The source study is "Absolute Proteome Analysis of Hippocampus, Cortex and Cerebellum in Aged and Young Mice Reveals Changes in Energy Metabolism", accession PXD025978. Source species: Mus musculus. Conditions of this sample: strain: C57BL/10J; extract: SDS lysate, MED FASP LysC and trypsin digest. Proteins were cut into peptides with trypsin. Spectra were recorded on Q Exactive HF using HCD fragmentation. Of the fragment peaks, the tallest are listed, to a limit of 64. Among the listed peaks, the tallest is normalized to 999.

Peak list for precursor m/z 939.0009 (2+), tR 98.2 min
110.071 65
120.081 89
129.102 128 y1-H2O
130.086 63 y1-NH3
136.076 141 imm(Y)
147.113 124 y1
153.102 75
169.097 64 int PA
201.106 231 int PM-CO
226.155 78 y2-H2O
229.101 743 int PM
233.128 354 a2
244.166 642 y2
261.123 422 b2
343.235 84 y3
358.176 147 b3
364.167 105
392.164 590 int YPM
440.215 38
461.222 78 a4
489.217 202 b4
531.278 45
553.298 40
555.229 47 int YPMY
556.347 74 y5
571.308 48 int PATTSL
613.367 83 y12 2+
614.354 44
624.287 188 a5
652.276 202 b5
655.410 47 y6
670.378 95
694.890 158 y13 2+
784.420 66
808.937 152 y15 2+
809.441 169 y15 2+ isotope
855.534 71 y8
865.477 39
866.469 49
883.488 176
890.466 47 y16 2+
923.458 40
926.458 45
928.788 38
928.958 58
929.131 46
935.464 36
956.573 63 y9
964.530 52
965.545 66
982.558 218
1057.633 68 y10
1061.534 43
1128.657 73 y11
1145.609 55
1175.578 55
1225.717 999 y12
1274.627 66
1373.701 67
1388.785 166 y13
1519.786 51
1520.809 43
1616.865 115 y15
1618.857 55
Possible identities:
1) PYPMYPATTSLVNVVPK | secure, 99%
Formula: C88H137N19O24S | Intensity explained: 78% | Bonds covered: 14 of 16 | Neutral mass: 1875.987 Da | Order not fixed by the main ion series: S10-L11, N13-V14